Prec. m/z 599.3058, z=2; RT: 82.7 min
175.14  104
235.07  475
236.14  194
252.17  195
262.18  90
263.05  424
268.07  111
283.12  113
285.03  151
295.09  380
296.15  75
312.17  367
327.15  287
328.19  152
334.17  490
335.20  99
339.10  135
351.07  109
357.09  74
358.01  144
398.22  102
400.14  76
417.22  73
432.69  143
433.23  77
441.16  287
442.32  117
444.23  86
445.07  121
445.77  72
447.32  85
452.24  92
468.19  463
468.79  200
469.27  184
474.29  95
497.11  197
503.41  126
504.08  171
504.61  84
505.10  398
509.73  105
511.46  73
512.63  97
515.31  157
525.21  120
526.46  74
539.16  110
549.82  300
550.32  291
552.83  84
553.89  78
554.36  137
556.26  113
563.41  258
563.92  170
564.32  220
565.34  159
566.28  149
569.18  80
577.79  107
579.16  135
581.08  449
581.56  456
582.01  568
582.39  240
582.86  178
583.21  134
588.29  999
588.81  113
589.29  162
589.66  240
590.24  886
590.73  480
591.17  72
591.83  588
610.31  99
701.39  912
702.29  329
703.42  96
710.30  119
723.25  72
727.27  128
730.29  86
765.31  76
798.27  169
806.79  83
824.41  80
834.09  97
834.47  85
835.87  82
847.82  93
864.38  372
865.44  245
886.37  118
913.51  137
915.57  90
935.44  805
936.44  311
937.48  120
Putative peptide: VYAYIFEHR
Probability correct: 0.99
Formula: C58H80N14O14; Mass error: -0.7 ppm; Matched intensity: 41%; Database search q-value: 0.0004
Assigned peaks: y1 = 175.14, a2 = 235.07, b2 = 263.05, y4^2 or y2-NH3 = 295.09, y2 = 312.17, b3 = 334.17, y6^2 = 432.69, y3 = 441.16, y3 iso1 = 442.32, y7^2 = 468.19, y8^2 = 549.82, y4 = 588.29, prec-H2O^2 = 590.24, b5 = 610.31, y5 = 701.39, y5 iso1 = 702.29, y6 = 864.38, y6 iso1 = 865.44, b7 = 886.37, y7 = 935.44, y7 iso1 = 936.44

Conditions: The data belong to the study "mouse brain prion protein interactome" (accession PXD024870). Sampled organism(s): Mus musculus. Conditions of this sample: material: brain; genotype: wild type; treatment: formaldehyde perfusion crosslinking; extract: PrP co-immunoprecipitate (D18 antibody). Enzymatic digestion was performed using trypsin. Fragmentation by CID; spectra measured on Orbitrap Fusion ETD. Expect fragment mass errors of up to 0.5 m/z.